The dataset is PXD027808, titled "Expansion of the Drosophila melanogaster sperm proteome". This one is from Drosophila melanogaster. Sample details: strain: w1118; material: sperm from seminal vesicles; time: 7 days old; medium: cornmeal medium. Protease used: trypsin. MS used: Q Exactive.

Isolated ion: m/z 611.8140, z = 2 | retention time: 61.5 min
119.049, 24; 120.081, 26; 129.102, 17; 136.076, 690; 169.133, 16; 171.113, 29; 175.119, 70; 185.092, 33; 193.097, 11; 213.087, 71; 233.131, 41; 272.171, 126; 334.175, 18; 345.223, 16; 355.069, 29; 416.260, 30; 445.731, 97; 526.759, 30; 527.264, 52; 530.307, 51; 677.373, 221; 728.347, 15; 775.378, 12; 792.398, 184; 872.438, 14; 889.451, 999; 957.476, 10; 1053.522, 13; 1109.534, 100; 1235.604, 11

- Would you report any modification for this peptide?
  No, none to report.

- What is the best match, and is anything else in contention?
  IGYPDFNAAVR
Est. probability: 99%

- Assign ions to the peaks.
  y8 at 889.451 | imm(Y) at 136.076 | y6 at 677.373 | y7 at 792.398 | y10 at 1109.534 | int PD at 213.087 | y1 at 175.119 | y5 at 530.307 | int PD-CO at 185.092 | y9++ at 526.759 | y4 at 416.260 | b2 at 171.113 | imm(F) at 120.081 | b3 at 334.175 | y3 at 345.223 | y7-NH3 at 775.378

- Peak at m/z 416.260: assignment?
  m/z: 416.260 | Ion: y4 | Description: the last 4 residues (AAVR), charge 1+

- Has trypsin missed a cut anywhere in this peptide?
  The peptide contains none.

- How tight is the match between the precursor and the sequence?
  Referenced to the computed m/z of 611.8144, the error is -0.6 ppm.

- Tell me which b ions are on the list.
  b2 and b3.